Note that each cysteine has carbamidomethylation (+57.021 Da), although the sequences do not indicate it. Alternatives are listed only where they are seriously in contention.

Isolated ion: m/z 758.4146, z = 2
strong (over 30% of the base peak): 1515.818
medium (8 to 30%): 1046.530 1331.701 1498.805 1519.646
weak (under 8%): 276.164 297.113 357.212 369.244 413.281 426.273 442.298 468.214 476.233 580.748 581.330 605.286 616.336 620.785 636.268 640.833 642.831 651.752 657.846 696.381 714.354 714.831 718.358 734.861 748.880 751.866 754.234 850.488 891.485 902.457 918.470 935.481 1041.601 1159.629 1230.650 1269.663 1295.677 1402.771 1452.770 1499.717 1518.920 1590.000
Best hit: LATALQK(lac)LEEAEK (prob. 75%)
Neutral mass: 1514.815 Da
Assignments: b(4) (357.21); y(4) (476.23); b(6)-NH3 (581.33); y(11)-NH3^2 (657.85); y(6) (718.36); y(7) (918.47); y(8) (1046.53); y(10) (1230.65); y(11) (1331.70); precursor (1515.82)

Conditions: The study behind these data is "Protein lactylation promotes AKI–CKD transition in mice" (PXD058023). Sample origin: Mus musculus. The protein sample was treated with trypsin for digestion. Recorded on timsTOF Pro. Fragment m/z values are singly charged equivalents where a charge could be assigned, and as recorded otherwise.